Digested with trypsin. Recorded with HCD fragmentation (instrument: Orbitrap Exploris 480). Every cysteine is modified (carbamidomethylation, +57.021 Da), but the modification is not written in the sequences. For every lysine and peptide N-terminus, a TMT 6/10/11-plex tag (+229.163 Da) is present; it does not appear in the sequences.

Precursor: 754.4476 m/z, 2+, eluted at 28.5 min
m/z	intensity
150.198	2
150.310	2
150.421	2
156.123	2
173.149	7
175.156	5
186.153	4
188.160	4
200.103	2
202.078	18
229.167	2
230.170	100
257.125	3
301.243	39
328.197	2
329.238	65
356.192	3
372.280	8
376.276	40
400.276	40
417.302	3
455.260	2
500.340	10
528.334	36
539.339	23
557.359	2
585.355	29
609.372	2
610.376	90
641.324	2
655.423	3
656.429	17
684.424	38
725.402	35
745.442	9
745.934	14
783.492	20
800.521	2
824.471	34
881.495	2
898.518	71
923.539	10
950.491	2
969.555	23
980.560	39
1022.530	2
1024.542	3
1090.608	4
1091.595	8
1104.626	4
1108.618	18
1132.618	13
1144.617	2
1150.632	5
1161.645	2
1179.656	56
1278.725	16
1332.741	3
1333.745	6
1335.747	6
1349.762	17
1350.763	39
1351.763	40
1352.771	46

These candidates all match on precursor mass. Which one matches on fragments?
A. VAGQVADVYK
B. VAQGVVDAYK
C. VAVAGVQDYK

Option B.

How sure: 99%
Fragment assignments: int AQ at 200.10, cleaved tag at 230.17, int AQG at 257.13, a1 at 301.24, b1 at 329.24, int AQGV at 356.19, a2 at 372.28, y1 at 376.28, b2 at 400.28, a3 at 500.34, b3 at 528.33, y2 at 539.34, a4 at 557.36, b4 at 585.36, y3 at 610.38, a5 at 656.43, b5 at 684.42, y4 at 725.40, p-H2O 2+ at 745.44, p-NH3 2+ at 745.93, b6 at 783.49, y5 at 824.47, b7-NH3 at 881.50, b7 at 898.52, y6 at 923.54, b8 at 969.56, y7 at 980.56, y8-H2O at 1090.61, y8-NH3 at 1091.60, a9 at 1104.63, y8 at 1108.62, b9 at 1132.62, y9-H2O at 1161.65, y9 at 1179.66